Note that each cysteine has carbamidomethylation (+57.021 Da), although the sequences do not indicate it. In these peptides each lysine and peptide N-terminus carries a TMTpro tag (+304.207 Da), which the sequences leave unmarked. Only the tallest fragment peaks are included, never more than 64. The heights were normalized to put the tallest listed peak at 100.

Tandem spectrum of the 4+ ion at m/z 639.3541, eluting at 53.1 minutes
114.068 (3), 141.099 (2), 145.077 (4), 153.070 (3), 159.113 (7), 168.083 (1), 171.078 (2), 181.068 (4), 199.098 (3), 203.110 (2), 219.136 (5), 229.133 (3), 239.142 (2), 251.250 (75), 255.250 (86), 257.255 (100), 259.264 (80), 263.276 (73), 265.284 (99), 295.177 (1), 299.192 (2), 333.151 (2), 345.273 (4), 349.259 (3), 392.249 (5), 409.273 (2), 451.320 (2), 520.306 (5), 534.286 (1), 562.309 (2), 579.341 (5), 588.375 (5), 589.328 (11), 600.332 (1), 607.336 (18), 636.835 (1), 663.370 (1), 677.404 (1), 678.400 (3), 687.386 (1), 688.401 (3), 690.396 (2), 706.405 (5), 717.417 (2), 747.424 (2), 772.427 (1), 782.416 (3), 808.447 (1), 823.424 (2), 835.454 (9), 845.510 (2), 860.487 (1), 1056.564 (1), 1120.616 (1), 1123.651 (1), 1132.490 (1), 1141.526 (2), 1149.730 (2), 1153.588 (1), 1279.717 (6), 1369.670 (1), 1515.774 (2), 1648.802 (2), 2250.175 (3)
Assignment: SQSVEPESQEKEHK, probability 0.90
Mods: only the fixed ones; Elemental formula: C91[13C]21H183N23[15N]6O37; Precursor mass error: +0.7 ppm; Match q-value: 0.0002; Observed mass: 2553.387 Da; Residues the ladder does not order: P6-E7, S8-E10
Matched peaks:
mz,ion
392.249,b(1)+
451.320,y(1)+
520.306,b(2)+
579.341,a(3)+
588.375,y(2)+
589.328,b(3)-H2O+
607.336,b(3)+
688.401,b(4)-H2O+
706.405,b(4)+
717.417,y(3)+
747.424,y(7)++
835.454,b(5)+
860.487,y(9)++
1149.730,y(4)+

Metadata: Taxon: Cricetulus griseus. Experimental condition: run type: fraction series; strain: CHO-K1 GS; material: cells; extract: tryptic peptides, high pH reversed-phase fraction; fraction: fraction 2. The digest was prepared with trypsin. Acquired on timsTOF Pro.